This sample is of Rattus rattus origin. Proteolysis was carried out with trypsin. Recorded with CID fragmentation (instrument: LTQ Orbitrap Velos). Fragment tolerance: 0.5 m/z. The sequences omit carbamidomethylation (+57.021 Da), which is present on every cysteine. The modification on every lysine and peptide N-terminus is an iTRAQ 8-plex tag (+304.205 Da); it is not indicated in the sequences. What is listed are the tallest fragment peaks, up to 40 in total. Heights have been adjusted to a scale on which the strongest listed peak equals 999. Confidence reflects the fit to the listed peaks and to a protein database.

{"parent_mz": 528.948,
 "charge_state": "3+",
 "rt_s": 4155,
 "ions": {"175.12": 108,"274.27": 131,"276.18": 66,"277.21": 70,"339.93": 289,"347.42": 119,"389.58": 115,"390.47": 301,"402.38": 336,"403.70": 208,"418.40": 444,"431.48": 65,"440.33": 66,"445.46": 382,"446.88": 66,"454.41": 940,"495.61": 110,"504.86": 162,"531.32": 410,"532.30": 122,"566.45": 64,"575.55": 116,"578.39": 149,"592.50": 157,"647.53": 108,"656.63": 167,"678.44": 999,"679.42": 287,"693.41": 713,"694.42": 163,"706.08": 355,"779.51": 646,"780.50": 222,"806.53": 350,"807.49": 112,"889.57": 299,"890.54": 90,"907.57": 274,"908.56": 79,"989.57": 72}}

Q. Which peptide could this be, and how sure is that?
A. LCDLTFEQVR 0.99

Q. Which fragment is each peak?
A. 678.44 [y5], 454.41 [b5++], 693.41 [b3], 779.51 [y6], 418.40 [b1], 531.32 [y4], 445.46 [b5-H2O++], 706.08 [b9++], 806.53 [b4], 402.38 [y3], 390.47 [y6++ or a1], 889.57 [b5-H2O], 339.93 [y5++], 679.42 [y5 13C], 907.57 [b5], 780.50 [y6 13C], 656.63 [b8++], 694.42 [b3 13C], 592.50 [b7++], 578.39 [b2], 274.27 [y2], 532.30 [y4 13C], 347.42 [b3++], 575.55 [y9-H2O++], 807.49 [b4 13C], 175.12 [y1], 647.53 [b8-H2O++], 890.54 [b5-H2O 13C], 908.56 [b5 13C], 989.57 [y8-H2O], 446.88 [y7++]

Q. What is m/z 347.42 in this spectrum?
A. Ion: b3++. m/z: 347.42. Corresponds to the first 3 residues (LCD), charge 2+.

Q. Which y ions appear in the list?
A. y1, y2, y3, y4, y5, y6 and y7.

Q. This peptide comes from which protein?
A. Glycerophosphodiester phosphodiesterase 1 (Gde1, Q9JL55, Rattus norvegicus), residues 126 to 135 (shared; other genes: 1).